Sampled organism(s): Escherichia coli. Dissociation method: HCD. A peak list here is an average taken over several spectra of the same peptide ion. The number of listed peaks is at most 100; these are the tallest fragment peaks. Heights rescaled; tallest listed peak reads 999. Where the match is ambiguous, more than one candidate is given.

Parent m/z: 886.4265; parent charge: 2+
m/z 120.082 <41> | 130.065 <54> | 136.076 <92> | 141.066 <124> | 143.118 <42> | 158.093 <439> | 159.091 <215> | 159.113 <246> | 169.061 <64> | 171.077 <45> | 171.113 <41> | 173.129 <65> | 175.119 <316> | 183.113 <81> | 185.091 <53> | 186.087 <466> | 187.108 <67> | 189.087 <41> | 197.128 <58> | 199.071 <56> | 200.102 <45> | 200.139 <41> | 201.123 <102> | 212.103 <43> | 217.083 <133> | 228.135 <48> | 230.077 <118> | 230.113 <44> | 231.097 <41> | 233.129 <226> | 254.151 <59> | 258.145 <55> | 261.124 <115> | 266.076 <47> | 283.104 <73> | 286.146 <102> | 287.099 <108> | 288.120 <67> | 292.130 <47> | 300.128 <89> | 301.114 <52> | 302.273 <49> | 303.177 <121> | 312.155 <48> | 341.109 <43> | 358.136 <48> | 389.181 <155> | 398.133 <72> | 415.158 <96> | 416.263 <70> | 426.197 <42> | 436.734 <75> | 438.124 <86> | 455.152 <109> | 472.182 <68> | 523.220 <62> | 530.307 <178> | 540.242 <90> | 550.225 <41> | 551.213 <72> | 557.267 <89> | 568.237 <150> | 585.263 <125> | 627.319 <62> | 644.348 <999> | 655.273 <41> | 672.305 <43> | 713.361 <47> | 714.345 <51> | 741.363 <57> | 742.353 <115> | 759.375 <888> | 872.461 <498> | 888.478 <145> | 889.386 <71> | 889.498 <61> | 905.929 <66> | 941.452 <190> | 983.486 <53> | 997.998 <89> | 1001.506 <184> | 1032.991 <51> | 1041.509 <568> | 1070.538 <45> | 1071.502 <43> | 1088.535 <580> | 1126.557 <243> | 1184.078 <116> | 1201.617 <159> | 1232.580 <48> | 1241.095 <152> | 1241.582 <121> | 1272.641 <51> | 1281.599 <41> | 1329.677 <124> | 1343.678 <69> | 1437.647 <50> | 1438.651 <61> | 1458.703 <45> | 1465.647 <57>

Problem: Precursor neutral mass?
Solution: 1770.838 Da = 2 × (m/z − 1.00728).

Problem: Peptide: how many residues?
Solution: The peptide has 16 residues.

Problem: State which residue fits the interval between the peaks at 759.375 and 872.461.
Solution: The spacing of 113.086 matches leucine or isoleucine (L/I), whose residue mass is 113.084.

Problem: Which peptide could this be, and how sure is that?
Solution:
1) Q(pyro)TTEGALSEIN(deam)NNLQR: 98%

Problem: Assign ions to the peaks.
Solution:
158.093  y1-NH3
173.129  internal-LS-CO
175.119  y1
183.113  internal-LS-H2O
185.091  a2
189.087  internal-SE-CO
199.071  internal-SE-H2O
200.139  internal-NL-CO
201.123  internal-LS
217.083  internal-SE
228.135  internal-NL
230.077  internal-N(deam)N
231.097  internal-TE
288.120  internal-TEG
303.177  y2
416.263  y3
530.307  y4
627.319  y5-NH3
644.348  y5
742.353  y6-NH3
759.375  y6
872.461  y7
983.486  y8-H2O
1001.506  y8
1071.502  y9-NH3
1088.535  y9
1201.617  y10
1329.677  y12

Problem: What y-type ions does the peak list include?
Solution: y1, y2, y3, y4, y5, y6, y7, y8, y9, y10 and y12.